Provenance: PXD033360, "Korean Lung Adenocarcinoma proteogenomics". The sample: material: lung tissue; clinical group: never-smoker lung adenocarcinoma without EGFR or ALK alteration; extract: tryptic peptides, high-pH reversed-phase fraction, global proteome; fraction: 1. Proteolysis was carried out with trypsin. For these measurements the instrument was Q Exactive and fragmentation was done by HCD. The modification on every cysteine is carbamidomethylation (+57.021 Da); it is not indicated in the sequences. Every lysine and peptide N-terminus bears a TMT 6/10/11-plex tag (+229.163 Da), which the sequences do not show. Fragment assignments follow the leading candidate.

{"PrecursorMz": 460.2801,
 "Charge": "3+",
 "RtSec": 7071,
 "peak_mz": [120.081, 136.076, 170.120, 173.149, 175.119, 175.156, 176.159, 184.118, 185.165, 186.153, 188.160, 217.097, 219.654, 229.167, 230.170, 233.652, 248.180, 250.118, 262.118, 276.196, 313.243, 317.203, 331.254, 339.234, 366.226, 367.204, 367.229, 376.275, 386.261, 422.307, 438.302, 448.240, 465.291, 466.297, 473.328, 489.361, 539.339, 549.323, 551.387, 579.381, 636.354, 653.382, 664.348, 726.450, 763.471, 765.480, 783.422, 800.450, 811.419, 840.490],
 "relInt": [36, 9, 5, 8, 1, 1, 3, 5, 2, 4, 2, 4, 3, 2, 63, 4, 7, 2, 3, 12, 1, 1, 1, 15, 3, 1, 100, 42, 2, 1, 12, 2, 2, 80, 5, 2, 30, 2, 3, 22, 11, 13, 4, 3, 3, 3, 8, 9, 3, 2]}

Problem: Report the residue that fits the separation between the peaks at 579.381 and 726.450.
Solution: The residue matching the gap of 147.069 is phenylalanine (F), residue mass 147.068.

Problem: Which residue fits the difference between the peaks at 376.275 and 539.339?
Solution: It works out to 163.064, which fits tyrosine (Y) (residue mass 163.063).

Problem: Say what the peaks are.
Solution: 376.275 y1, 539.339 y2, 653.382 y3, 800.450 y4, 367.229 b1, 184.118 b1++, 466.297 b2, 233.652 b2++, 579.381 b3, 726.450 b4, 840.490 b5, 636.354 y3-NH3, 783.422 y4-NH3, 339.234 a1, 438.302 a2, 551.387 a3, 262.118 FN internal, 120.081 immonium F, 136.076 immonium Y, 230.170 cleaved tag

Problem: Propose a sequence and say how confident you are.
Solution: HVIFNYK
Estimated confidence: firm, 99%